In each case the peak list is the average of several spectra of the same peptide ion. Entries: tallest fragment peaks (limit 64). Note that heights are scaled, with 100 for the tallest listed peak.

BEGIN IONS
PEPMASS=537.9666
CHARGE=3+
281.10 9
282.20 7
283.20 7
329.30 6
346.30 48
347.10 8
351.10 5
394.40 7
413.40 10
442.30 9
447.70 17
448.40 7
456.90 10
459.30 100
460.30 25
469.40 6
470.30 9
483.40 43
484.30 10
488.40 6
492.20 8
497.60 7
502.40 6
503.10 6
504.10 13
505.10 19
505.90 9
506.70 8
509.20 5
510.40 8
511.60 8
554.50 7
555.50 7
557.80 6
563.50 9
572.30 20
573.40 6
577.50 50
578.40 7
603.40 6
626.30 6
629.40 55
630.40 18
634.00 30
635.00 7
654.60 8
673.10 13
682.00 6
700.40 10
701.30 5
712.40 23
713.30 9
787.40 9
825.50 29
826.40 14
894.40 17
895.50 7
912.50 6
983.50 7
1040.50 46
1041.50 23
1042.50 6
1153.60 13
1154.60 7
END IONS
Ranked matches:
1. LPSDWLLSAGLINGR [confident]
Formula: C73H118N20O21
Intensity explained: 72%
Source protein: 5-methyltetrahydropteroyltriglutamate--homocysteine methyltransferase (metE, P25665)
Protein positions: 280-294
Peak labels:
ion	m/z
y3	346.30
y4	459.30
y5	572.30
y6	629.40
y7	700.40
y8	787.40
y8^2	394.40
b6	712.40
b7	825.50
b8	912.50
b8^2	456.90
b9	983.50
b9^2	492.20
b10	1040.50
b11	1153.60
b11^2	577.50
b12^2	634.00
b8-H2O	894.40
b8-H2O^2	447.70
b9-H2O^2	483.40
b13-H2O^2	682.00
b7^2 or b4	413.40
y4 iso1	460.30
y5 iso1	573.40
y6 iso1	630.40
y7 iso1	701.30
b6 iso1	713.30
b7 iso1	826.40
b8-H2O iso1	895.50
b10 iso1	1041.50
b11 iso1	1154.60

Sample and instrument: Species of origin: Escherichia coli. MS/MS fragmentation: CID. The fragment scans are low resolution (about ±0.5 m/z).